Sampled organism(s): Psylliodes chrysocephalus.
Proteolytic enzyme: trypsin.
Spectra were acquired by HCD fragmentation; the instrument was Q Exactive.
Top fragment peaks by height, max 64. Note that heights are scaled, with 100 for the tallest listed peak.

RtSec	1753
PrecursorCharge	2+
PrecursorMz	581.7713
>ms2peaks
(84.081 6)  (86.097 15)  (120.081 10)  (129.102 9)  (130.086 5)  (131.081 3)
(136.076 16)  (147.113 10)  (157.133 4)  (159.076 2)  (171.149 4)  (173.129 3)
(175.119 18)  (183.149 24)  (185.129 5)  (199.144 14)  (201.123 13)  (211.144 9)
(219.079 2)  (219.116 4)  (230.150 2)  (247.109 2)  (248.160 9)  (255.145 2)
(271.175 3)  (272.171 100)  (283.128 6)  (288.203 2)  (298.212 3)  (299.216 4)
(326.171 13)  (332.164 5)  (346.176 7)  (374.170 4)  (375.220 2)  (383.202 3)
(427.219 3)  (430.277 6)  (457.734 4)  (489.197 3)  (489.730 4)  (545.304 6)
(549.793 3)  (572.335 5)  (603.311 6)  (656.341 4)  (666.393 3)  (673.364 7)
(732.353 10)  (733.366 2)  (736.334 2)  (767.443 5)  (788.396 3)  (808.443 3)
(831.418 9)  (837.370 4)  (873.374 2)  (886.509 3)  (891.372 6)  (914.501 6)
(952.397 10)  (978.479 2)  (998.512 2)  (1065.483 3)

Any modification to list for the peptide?
Negative.

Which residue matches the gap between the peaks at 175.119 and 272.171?
The gap is 97.052, which matches proline (P), residue mass 97.053.

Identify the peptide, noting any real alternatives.
PLDTSFDDPR, probability 0.99

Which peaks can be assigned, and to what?
y2 at 272.171, a2 at 183.149, y1 at 175.119, imm. L/I at 86.097, b3 at 326.171, imm. F at 120.081, y8 at 952.397, b2 at 211.144, b8 at 891.372, y7 at 837.370, b4 at 427.219, y9 at 1065.483, y2-17 at 255.145

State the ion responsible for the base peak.
At m/z 272.171 the ion is y2, which denotes the last 2 residues (PR), charge 1+.